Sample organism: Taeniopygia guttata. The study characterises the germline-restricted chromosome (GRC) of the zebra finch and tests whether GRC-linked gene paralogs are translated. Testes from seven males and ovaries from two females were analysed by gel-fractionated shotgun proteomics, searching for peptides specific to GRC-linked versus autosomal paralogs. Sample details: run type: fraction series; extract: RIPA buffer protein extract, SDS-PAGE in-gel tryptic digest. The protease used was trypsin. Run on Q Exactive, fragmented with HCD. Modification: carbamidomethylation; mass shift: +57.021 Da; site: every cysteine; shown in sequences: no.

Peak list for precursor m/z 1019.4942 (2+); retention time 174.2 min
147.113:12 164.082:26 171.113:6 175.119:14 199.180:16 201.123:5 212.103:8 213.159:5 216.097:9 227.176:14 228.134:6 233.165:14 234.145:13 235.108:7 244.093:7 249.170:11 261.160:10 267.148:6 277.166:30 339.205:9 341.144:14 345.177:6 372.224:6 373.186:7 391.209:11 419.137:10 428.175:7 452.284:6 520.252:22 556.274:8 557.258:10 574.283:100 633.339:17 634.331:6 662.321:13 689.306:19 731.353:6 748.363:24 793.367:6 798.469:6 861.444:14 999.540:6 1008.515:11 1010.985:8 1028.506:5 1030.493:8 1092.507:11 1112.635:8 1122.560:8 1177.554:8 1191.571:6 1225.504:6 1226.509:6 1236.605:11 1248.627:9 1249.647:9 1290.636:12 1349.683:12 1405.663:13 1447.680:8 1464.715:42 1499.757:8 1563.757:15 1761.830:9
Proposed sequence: [+26.0157]-HLNEIDLFNNIDPNESK
Match confidence: leaning, 80%
Other possibilities: another sequence or form (doubtful, 20%)
Neutral mass: 2036.974 Da
Fragment ions: y1 (147.11), b1 (164.08), int. PN (212.10), int. NE-CO (216.10), int. LN (228.13), int. LF-CO (233.17), y2 (234.15), int. NE (244.09), a2 (249.17), int. LF (261.16), b2 (277.17), int. PNE (341.14), y3-H2O (345.18), b3 (391.21), int. PNES (428.18), b4 (520.25), y5-H2O (556.27), y5-NH3 (557.26), y5 (574.28), b5 (633.34), y6 (689.31), b6 (748.36), b7 (861.44), b8 (1008.52), parent-NH3 2+ (1010.99), b9 (1122.56), y10 (1177.55), b10 (1236.61), y11 (1290.64), b11 (1349.68), y12 (1405.66), b12-NH3 (1447.68), b12 (1464.72), y15 (1761.83)